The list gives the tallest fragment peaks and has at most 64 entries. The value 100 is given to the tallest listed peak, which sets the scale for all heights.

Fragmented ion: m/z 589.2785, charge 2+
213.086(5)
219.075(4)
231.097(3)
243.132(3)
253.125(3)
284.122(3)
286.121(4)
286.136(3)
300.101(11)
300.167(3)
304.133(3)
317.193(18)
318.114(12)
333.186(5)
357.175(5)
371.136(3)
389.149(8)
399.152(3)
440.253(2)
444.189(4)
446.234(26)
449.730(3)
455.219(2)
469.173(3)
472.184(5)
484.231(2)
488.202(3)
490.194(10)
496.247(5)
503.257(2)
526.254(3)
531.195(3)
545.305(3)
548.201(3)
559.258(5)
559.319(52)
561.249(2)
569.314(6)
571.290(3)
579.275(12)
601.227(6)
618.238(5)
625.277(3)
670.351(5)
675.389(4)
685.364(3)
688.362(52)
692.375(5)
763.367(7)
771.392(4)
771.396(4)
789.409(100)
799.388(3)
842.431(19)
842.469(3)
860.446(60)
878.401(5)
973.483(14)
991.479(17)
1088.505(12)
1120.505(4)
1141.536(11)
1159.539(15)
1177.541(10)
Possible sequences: {"ADMATELEAAR": 0.99}
Mods: none
Backbone bonds with an ion: 7 of 10
Measured neutral mass: 1176.542 Da
Specificity: one end was not made by the enzyme
Order taken from the database: A1-D2, A9-R11
Explained peaks: internal TE-H2O (213.086), internal TE (231.097), internal EL (243.132), internal MAT-H2O (286.121), b3-H2O (300.101), y3-NH3 (300.167), internal MAT (304.133), y3 (317.193), b3 (318.114), b4-H2O (371.136), b4 (389.149), y4 (446.234), b5-H2O (472.184), b5 (490.194), y9^2+ (496.247), y5 (559.319), b6-H2O (601.227), y6-H2O (670.351), y6 (688.362), y7-H2O (771.396), y7 (789.409), y8-H2O (842.431), y8 (860.446), y9-H2O (973.483), y9 (991.479), y10-H2O (1088.505)

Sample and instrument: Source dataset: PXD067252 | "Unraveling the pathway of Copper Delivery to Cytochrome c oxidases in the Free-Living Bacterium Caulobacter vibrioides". Sample origin: Caulobacter vibrioides NA1000. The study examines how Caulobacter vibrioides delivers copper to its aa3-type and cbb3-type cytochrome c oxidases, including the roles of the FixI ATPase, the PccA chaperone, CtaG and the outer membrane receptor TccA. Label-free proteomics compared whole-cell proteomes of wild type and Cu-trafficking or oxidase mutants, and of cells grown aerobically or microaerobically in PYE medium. The sample: strain: NA1000; material: whole cells. Protease for the digest: trypsin. MS used: timsTOF Pro.